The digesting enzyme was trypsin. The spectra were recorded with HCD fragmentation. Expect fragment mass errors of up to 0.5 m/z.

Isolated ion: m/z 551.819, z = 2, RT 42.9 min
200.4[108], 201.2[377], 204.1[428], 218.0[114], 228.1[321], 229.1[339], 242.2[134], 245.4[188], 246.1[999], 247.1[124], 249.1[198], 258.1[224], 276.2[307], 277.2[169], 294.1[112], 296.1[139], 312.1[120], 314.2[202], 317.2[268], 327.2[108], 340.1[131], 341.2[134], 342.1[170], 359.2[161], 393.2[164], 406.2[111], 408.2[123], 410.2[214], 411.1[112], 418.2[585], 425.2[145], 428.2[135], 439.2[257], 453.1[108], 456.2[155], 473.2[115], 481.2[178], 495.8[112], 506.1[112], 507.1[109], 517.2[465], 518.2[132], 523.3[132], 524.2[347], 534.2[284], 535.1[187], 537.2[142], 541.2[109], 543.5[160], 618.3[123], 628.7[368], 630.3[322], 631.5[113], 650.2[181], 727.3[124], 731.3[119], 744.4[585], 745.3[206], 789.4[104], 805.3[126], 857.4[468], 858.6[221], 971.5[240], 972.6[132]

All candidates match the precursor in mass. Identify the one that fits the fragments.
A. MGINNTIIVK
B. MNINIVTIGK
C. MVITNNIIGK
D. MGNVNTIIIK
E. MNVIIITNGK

Option B, MNINIVTIGK. Compare the matched b and y ions: 6 for A, 11 for B, 3 for C, 2 for D and 4 for E.

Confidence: confident
Assignments:
* 204.1 = y2
* 317.2 = y3
* 418.2 = y4
* 517.2 = y5
* 630.3 = y6
* 744.4 = y7
* 857.4 = y8
* 971.5 = y9
* 246.1 = b2
* 359.2 = b3
* 473.2 = b4
* 228.1 = b2-H2O
* 229.1 = b2-NH3
* 341.2 = b3-H2O
* 342.1 = b3-NH3
* 456.2 = b4-NH3
* 218.0 = a2
* 518.2 = y5 M+1
* 631.5 = y6 M+1
* 745.3 = y7 M+1
* 858.6 = y8 M+1
* 972.6 = y9 M+1